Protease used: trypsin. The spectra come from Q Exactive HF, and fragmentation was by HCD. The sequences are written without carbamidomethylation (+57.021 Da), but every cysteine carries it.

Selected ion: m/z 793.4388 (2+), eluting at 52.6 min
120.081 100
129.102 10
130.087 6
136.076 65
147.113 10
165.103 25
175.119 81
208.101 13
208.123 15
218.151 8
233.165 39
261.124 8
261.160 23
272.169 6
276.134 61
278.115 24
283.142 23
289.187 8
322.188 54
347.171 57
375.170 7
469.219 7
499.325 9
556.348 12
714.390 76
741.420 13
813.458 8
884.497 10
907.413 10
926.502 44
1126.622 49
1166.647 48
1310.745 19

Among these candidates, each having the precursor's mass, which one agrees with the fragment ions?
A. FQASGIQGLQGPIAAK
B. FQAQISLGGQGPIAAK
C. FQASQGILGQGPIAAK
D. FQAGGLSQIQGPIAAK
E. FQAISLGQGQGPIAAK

Final answer: E, FQAISLGQGQGPIAAK.

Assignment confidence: very high, 99%
Fragment matches:
120.081 → imm F
129.102 → y1-H2O
130.087 → y1-NH3
147.113 → y1
218.151 → y2
276.134 → b2
283.142 → QGP internal
289.187 → y3
347.171 → b3
499.325 → y5
556.348 → y6
741.420 → y8
926.502 → y10
1126.622 → y12
1310.745 → y14